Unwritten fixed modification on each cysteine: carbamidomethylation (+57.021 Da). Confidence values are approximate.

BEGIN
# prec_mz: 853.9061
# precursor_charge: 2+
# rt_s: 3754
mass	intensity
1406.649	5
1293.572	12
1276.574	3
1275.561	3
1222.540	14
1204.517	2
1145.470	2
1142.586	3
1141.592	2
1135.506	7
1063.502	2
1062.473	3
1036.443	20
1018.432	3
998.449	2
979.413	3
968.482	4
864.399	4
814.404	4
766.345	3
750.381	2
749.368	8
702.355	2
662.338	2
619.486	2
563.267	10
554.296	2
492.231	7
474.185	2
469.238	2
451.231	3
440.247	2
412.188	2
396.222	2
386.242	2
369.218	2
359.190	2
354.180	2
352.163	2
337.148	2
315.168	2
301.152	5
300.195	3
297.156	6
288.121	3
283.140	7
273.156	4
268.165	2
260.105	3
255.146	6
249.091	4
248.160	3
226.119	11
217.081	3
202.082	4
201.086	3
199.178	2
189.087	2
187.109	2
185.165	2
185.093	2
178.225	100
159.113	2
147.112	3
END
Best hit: GGSVLASVGDDSVADETK - confident, 99%
Mods: none; Chemical formula: C69H115N19O31; Error: -1.8 ppm; Explained intensity: 40%; Backbone bonds with an ion: 14 of 17; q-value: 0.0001; Neutral mass: 1705.798 Da
Marked peaks:
| m/z | ion |
|---|---|
| 147.11 | y_1 |
| 202.08 | b_3 |
| 248.16 | y_2 |
| 273.16 | a_4 |
| 283.14 | b_4-H2O |
| 301.15 | b_4 |
| 315.17 | int ASVG |
| 359.19 | y_3-H2O |
| 396.22 | b_5-H2O |
| 492.23 | y_4 |
| 554.30 | b_7-H2O |
| 563.27 | y_5 |
| 662.34 | y_6 |
| 749.37 | y_7 |
| 864.40 | y_8 |
| 979.41 | y_9 |
| 1018.43 | y_10-H2O |
| 1036.44 | y_10 |
| 1135.51 | y_11 |
| 1204.52 | y_12-H2O |
| 1222.54 | y_12 |
| 1275.56 | y_13-H2O |
| 1276.57 | y_13-NH3 |
| 1293.57 | y_13 |
| 1406.65 | y_14 |

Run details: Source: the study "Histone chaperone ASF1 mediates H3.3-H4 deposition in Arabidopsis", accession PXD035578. In terms of species, the sample is from Arabidopsis thaliana. The sample: strain: Col-0; method: IP-MS, 140 min gradient, Orbitrap. Protease for the digest: trypsin. Fragmentation was carried out by HCD.